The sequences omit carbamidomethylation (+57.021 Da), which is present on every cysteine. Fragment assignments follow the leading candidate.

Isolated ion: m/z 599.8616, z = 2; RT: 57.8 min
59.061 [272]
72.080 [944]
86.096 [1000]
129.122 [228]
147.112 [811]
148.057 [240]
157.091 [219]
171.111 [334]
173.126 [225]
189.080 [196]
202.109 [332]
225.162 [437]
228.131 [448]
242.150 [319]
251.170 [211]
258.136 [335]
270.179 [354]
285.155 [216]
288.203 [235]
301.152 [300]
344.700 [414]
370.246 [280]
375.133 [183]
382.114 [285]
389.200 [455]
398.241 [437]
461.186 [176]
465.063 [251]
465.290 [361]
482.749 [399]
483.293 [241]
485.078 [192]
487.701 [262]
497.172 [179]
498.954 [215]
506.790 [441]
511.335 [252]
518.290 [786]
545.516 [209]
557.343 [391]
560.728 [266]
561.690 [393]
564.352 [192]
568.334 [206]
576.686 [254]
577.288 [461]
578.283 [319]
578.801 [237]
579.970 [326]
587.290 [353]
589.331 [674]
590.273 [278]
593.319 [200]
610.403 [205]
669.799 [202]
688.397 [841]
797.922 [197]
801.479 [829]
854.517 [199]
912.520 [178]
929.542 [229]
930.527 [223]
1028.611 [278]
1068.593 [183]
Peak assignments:
m/z 147.112: y1 +K
m/z 518.290: y6
m/z 589.331: y7 +A
m/z 688.397: y8 +V
m/z 344.700: y8^2
m/z 801.479: y9 +L
m/z 929.542: y10 +Q
m/z 1028.611: y11 +V
m/z 171.111: b2 +LG
m/z 270.179: b3 +V
m/z 398.241: b4 +Q
m/z 610.403: b6 +LV
m/z 912.520: y10-17
m/z 1068.593: y12-17
m/z 370.246: a4
m/z 285.155: internal GVQ
m/z 72.080: V immonium
m/z 86.096: L/I immonium
Best hit: LGVQLVAGGSGIK - 99%
Modifications: none
Molecular formula: C53H95N15O16
Intensity explained: 41%
Precursor neutral mass: 1197.709 Da
Order not shown by the fragments: L1-G2, G8-I12

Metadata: Species of origin: Morus alba. Sample details: material: suspension culture cells; extract: total protein, phenol extraction, tryptic digest. The proteins had been digested by trypsin. The spectra come from 6550 iFunnel Q-TOF LC/MS, and fragmentation was by CID.